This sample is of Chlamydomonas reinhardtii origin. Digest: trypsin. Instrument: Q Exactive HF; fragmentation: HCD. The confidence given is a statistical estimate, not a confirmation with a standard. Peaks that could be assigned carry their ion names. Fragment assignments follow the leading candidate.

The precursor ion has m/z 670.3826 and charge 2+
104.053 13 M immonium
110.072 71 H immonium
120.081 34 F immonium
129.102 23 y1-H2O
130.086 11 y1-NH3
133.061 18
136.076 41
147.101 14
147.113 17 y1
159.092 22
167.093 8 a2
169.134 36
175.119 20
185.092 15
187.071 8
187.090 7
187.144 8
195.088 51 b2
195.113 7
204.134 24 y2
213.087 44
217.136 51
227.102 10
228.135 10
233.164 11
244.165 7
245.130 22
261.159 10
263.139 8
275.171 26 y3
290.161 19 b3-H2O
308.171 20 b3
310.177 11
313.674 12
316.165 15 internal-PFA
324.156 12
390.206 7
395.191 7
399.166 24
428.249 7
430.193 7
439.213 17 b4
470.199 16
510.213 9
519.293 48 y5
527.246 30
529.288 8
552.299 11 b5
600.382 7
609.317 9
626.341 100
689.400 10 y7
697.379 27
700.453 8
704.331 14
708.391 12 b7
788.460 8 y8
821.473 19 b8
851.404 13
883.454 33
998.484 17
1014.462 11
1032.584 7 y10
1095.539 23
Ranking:
1. HGLMIVGLPFAGK (confidence 0.99)
Calculated monoisotopic mass: 1338.7482 Da
Backbone bonds with an ion: 10 of 12
Source protein: AAA+ ATPase domain-containing protein (CHLRE_02g107050v5, A0A2K3E2P7)